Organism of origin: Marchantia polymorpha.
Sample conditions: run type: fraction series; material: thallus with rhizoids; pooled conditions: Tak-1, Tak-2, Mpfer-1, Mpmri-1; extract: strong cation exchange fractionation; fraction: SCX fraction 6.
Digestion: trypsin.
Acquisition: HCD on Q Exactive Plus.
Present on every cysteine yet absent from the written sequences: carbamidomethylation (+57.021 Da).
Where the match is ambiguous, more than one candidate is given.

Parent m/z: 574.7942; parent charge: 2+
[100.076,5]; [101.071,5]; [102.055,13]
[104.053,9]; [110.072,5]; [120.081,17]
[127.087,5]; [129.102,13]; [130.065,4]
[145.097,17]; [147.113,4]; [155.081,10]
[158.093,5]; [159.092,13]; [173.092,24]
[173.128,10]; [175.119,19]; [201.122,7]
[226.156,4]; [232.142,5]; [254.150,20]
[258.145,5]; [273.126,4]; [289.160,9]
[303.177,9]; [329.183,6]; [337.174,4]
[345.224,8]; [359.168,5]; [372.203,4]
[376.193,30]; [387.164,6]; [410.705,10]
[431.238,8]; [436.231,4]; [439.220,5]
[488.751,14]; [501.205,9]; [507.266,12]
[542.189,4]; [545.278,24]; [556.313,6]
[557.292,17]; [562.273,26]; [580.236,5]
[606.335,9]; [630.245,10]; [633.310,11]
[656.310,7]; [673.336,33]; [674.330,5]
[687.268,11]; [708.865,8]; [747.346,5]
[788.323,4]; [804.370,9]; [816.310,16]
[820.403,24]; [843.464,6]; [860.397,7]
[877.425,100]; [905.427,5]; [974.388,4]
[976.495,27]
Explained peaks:
y1: 175.119
y2: 303.177
y3: 431.238
y4: 545.278
y5: 673.336
y5²⁺: 337.174
y6: 820.403
y6²⁺: 410.705
y7: 877.425
y7²⁺: 439.220
y8: 976.495
y8²⁺: 488.751
b2: 173.092
b4: 329.183
y1-NH3: 158.093
y5-NH3: 656.310
y7-NH3: 860.397
b2-H2O: 155.081
b3-H2O: 254.150
a2: 145.097
TV-CO internal: 173.128
TV internal: 201.122
TVG internal: 258.145
imm. Q: 101.071
imm. F: 120.081
Best hit: ATVGFQNQQR (near certain)
Modified residues: none; Elemental formula: C48H77N17O16; Error: +0.4 ppm; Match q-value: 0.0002; Precursor neutral mass: 1147.574 Da; Residues the ladder does not order: A1-T2